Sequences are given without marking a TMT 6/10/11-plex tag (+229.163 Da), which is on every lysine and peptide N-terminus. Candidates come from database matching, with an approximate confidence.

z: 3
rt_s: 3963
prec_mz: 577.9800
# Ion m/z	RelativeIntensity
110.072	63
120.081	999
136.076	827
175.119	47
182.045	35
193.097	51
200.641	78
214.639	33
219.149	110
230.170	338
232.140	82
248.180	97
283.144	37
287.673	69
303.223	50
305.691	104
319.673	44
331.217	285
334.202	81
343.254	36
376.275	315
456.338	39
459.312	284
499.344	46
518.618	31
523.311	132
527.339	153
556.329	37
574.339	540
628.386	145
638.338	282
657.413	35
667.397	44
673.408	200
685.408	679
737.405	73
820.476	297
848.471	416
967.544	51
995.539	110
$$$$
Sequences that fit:
#1 TPVTGYFVDM(ox)K: 0.99
Elemental formula: C74[13C]8H128N14[15N]2O22S
Monoisotopic mass: 1730.9319 Da
Explained intensity: 87%
Backbone bonds with an ion: 9 of 10
Organism: Equus caballus
Precursor neutral mass: 1730.918 Da
Fragment annotation:
mz,ion
376.275,y1
523.311,y2
638.338,y3
319.673,y3++
737.405,y4
331.217,b1
527.339,b3
628.386,b4
685.408,b5
848.471,b6
995.539,b7
459.312,y2-CH4SO
574.339,y3-CH4SO
287.673,y3-CH4SO++
673.408,y4-CH4SO
667.397,b5-H2O
303.223,a1
499.344,a3
657.413,a5
820.476,a6
967.544,a7
120.081,immonium F
136.076,immonium Y
230.170,intact tag

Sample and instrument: The biological material was derived from Equus caballus. Recorded for this sample: strain: Warmblood; material: gluteus medius muscle; mixed groups: myofibrillar myopathy and control horses in one TMT10 set; extract: RIPA buffer protein extract, tryptic peptides. Digest: trypsin. Instrument of acquisition: Q Exactive HF.